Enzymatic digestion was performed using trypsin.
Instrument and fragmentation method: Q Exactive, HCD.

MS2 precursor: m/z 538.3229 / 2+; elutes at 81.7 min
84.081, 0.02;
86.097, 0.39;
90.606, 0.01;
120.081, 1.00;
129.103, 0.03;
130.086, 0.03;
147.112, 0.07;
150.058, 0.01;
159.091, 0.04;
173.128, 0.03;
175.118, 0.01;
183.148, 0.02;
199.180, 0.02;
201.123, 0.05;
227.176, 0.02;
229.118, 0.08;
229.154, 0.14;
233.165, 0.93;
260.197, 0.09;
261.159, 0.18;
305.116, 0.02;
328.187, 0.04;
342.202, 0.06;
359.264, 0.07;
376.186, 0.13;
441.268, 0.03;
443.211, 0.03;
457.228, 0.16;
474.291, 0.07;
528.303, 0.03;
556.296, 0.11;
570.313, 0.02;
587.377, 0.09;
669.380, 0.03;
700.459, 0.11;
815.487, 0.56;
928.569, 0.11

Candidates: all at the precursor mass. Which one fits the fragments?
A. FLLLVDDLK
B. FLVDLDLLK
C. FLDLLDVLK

Answer: C
Per candidate, the matched b and y ions number 5 for A, 5 for B and 10 for C.

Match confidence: 99%
Assigned peaks:
ion	m/z
Imm-K-17	84.081
Imm-L/I	86.097
Imm-F	120.081
y1-18	129.103
y1-17	130.086
y1	147.112
internal LL-28	199.180
internal LD-28	201.123
internal LL	227.176
internal LD	229.118
a2	233.165
y2	260.197
b2	261.159
internal LDV	328.187
internal LDL	342.202
y3	359.264
b3	376.186
internal LLDV	441.268
internal DLLD	457.228
y4	474.291
y5	587.377
y6	700.459
y7	815.487
y8	928.569